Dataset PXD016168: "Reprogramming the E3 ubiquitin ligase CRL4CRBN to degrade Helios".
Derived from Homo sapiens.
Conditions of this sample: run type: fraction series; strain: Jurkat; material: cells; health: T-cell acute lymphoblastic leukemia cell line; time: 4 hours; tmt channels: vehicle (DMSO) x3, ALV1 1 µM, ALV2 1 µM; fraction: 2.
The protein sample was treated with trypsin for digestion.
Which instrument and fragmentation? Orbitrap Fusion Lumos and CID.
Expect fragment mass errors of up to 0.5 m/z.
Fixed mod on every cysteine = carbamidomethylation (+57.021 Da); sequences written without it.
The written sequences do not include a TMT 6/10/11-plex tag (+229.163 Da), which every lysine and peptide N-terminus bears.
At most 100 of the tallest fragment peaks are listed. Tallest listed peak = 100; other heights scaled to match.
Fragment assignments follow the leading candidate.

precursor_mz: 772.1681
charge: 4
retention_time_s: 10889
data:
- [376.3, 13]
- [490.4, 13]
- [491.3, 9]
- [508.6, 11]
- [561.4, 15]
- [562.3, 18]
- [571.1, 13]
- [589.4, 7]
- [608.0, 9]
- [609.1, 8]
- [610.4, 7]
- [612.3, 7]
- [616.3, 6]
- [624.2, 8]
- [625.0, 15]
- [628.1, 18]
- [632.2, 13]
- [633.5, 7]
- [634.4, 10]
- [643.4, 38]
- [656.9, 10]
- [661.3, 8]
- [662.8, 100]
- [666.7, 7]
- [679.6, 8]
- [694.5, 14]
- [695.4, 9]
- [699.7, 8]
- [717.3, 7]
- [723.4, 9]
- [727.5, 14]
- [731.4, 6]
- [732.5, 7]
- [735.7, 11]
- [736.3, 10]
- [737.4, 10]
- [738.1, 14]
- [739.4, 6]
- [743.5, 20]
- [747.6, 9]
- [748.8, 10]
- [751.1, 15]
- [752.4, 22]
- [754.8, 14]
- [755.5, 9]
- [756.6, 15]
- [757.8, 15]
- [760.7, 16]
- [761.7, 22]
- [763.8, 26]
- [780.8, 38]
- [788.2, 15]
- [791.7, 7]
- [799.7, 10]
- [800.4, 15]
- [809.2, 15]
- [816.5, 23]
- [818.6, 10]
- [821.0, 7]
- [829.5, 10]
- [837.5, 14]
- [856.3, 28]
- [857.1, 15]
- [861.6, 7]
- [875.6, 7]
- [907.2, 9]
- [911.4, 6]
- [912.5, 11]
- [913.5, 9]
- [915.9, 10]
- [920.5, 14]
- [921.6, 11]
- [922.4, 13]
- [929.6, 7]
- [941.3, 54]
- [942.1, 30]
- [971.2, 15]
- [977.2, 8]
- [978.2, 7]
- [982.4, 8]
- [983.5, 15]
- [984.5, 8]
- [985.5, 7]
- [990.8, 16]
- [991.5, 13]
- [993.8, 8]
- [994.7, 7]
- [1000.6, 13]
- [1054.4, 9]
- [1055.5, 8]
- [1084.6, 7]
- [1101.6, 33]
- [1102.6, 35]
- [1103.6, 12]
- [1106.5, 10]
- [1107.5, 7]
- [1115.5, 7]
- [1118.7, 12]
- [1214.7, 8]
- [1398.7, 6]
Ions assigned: 490.4 b2; 561.4 a3; 589.4 b3; 616.3 y5-H2O; 634.4 y5; 662.8 b13+++; 747.6 y6; 780.8 b16+++; 875.6 y7; 912.5 y13++; 920.5 b6; 941.3 y14++; 990.8 y15++; 1084.6 y9-NH3; 1101.6 y9; 1106.5 b7; 1107.5 b7 13C
Suggested sequence: IFVNGCWVGIHKDPEQLMNTLR (confidence 99%)
Modifications: only the fixed ones | Theoretical neutral mass: 3084.6407 Da | Mass error: +0.8 ppm | Intensity explained: 26% | Cleavages seen: 10 of 21 | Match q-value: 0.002 | Source protein: DNA-directed RNA polymerase II subunit RPB2 (POLR2B, P30876) | Position in protein: 567-588 | Measured neutral mass: 3084.643 Da | Stretches of unproven order: I1-F2, N4-C6, I10-D13, P14-E15, M18-R22